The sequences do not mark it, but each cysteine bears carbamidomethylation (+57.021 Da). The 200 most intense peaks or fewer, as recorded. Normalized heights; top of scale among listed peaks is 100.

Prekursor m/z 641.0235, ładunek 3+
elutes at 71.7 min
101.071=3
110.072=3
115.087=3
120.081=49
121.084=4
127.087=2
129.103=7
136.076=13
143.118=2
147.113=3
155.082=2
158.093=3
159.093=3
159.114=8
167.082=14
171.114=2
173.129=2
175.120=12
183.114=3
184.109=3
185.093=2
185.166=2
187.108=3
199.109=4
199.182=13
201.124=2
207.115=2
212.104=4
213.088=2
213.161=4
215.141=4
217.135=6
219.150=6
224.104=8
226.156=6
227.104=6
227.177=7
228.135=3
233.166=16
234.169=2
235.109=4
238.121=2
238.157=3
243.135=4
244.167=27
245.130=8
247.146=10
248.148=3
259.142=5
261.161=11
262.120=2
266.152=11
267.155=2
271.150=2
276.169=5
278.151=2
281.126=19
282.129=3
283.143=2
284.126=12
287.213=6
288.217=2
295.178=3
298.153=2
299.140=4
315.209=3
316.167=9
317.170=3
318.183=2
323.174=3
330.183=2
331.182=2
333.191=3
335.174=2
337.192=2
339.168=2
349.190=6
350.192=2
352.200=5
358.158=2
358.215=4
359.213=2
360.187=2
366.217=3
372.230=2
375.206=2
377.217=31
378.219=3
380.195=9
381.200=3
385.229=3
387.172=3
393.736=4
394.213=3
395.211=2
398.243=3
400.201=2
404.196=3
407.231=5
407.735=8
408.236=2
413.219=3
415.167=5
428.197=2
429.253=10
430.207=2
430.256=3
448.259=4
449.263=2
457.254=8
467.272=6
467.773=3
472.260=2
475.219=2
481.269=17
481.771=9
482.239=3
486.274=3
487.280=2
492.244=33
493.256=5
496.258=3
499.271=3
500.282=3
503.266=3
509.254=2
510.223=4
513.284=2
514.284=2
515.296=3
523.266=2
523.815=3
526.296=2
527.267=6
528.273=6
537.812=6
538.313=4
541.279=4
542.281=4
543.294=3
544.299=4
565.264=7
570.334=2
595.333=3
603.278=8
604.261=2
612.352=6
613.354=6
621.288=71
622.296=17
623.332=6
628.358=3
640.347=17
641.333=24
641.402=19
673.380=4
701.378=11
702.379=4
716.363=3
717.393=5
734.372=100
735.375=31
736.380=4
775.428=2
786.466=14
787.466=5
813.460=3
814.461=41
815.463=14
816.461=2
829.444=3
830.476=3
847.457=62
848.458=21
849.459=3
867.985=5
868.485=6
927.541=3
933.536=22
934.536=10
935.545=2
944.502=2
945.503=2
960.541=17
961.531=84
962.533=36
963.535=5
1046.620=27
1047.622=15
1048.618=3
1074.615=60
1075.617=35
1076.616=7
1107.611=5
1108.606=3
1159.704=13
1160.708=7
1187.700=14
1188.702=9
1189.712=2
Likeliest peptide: SVNRPFLFLILEDTTR
Match confidence: confident, 99%
Alternative assignments: none close
PTMs: none
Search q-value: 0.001
Neutral mass: 1920.049 Da
Termini: one end was not made by the enzyme
Residues the ladder does not order: S1-V2, N3-R4, P5-F6
Matched peaks:
y1	175.120
y2	276.169
y3	377.217
y4	492.244
y5	621.288
y6	734.372
y7	847.457
y8	960.541
y9	1107.611
y14²⁺	867.985
b2	187.108
b4	457.254
b6	701.378
b7	814.461
b7²⁺	407.735
b8	961.531
b8²⁺	481.269
b9	1074.615
b9²⁺	537.812
b10	1187.700
y1-NH3	158.093
y2-NH3	259.142
y3-NH3	360.187
y4-NH3	475.219
y5-H2O	603.278
y5-NH3	604.261
y6-H2O	716.363
y7-H2O	829.444
b3-H2O	283.143
b3-NH3	284.126
b8-NH3	944.502
b8-H2O²⁺	472.260
a2	159.114
a6	673.380
a7	786.466
a8	933.536
a9	1046.620
a10	1159.704
int. LI-CO	199.182
int. LE-CO	215.141
int. PF-CO	217.135
int. LI	227.177
int. FL-CO	233.166
int. LE	243.135
int. PF	245.130
int. FL	261.161
int. PFL	358.215
int. VNRP	467.272
immonium F	120.081
immonium F isotope	121.084
int. FL-CO isotope	234.169
y3 isotope	378.219
b7²⁺ isotope	408.236
b8²⁺ isotope	481.771
b9²⁺ isotope	538.313
y5 isotope	622.296
b6 isotope	702.379
y6 isotope	735.375
y6 2nd isotope	736.380
a7 isotope	787.466
b7 isotope	815.463
b7 2nd isotope	816.461
y7 isotope	848.458
y7 2nd isotope	849.459
y14²⁺ isotope	868.485
a8 isotope	934.536
a8 2nd isotope	935.545
b8-NH3 isotope	945.503
b8 isotope	962.533
b8 2nd isotope	963.535
a9 isotope	1047.622
a9 2nd isotope	1048.618
b9 isotope	1075.617
b9 2nd isotope	1076.616
y9 isotope	1108.606
a10 isotope	1160.708
b10 isotope	1188.702
b10 2nd isotope	1189.712

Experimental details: Source species: Zalophus californianus. The digestion used trypsin. Note that the instrument was Orbitrap Fusion Lumos.